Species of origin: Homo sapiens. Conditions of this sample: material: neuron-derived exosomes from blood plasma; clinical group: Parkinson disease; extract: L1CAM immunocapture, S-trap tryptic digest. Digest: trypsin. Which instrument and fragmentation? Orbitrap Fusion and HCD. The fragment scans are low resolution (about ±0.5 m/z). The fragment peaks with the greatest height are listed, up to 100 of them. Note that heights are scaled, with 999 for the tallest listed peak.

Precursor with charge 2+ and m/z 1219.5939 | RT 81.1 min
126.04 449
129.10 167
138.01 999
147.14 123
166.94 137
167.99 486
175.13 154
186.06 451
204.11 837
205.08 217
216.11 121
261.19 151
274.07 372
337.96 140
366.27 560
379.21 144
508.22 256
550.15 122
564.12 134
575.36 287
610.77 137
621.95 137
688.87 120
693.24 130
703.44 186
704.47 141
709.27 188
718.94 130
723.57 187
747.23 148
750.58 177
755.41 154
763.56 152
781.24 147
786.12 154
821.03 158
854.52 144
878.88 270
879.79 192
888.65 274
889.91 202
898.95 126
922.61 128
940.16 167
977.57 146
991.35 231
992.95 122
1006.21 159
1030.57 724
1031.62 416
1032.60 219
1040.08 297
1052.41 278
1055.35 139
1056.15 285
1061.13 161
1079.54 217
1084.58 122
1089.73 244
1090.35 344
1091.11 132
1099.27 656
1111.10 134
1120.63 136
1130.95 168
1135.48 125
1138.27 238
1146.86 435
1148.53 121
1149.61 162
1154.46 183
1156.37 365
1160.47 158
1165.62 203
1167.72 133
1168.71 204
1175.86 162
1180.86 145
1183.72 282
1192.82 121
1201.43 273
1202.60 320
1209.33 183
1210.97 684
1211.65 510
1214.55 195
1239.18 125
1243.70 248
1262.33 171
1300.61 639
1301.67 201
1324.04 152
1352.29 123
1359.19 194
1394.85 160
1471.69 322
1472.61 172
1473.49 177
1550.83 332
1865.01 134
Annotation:
147.14  y1
261.19  y2
575.36  y5
888.65  y8
1030.57  y18++
1099.27  y19++
379.21  b3
508.22  b4
750.58  b6
1079.54  b9
1550.83  b13
1146.86  b20++
129.10  y1-H2O
922.61  a8
1210.97  prec-H2O++
ID: LQHELEEAEERADIAESQVNK
ID confidence: 50%
Lower-ranked matches: IQHELEEAEERADIAESQVNK (prob. 50%)